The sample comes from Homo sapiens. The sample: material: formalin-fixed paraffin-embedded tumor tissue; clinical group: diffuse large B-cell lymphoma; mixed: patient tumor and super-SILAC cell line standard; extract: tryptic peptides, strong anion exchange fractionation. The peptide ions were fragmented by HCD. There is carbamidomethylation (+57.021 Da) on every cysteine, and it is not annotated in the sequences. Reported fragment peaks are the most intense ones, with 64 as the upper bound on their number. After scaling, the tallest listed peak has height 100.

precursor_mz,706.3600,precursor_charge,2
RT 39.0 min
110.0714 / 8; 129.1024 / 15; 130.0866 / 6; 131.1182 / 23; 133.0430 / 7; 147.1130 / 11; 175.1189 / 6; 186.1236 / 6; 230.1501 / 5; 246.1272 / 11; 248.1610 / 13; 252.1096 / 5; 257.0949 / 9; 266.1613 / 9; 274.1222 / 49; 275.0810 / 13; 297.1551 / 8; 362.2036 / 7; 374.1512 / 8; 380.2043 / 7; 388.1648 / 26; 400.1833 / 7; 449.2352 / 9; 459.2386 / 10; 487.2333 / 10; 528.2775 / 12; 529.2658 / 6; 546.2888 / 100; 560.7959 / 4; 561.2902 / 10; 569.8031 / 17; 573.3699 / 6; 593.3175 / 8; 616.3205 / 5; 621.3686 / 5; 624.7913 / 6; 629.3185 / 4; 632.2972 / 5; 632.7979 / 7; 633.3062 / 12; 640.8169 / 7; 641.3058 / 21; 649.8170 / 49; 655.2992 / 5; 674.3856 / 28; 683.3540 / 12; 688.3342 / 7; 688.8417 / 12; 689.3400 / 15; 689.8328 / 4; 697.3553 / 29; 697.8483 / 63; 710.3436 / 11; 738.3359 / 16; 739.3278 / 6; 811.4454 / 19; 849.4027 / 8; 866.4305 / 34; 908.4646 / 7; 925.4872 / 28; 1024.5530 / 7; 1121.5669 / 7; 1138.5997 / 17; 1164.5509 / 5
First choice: ICNVNHKPSNTK [99%]
Chemical formula: C58H98N20O19S; Monoisotopic mass: 1410.7038 Da; Mass error: +1.2 ppm; Intensity explained: 83%; Bond coverage: 11 of 11; Measured neutral mass: 1410.705 Da; Residues whose order the peaks leave open: none
Fragment ions: {"imm. H": 110.0714, "y1-H2O": 129.1024, "y1-NH3": 130.0866, "imm. C(cam)": 133.0430, "y1": 147.1130, "y2-H2O": 230.1501, "a2": 246.1272, "y2": 248.1610, "internal NH": 252.1096, "internal HK": 266.1613, "b2": 274.1222, "internal CN": 275.0810, "y3": 362.2036, "internal CNV": 374.1512, "internal NHK": 380.2043, "b3": 388.1648, "internal PSNT": 400.1833, "y4": 449.2352, "a4": 459.2386, "b4": 487.2333, "y5-H2O": 528.2775, "y5-NH3": 529.2658, "y5": 546.2888, "y10-H2O²⁺": 560.7959, "y10-NH3²⁺": 561.2902, "y10²⁺": 569.8031, "b11-NH3²⁺": 624.7913, "b11²⁺": 633.3062, "y11-H2O²⁺": 640.8169, "y11-NH3²⁺": 641.3058, "y11²⁺": 649.8170, "y6": 674.3856, "p-H2O²⁺": 697.3553, "p-NH3²⁺": 697.8483, "a6": 710.3436, "b6": 738.3359, "y7": 811.4454, "b7-NH3": 849.4027, "b7": 866.4305, "y8-NH3": 908.4646, "y8": 925.4872, "y9": 1024.5530, "y10-NH3": 1121.5669, "y10": 1138.5997, "b10": 1164.5509}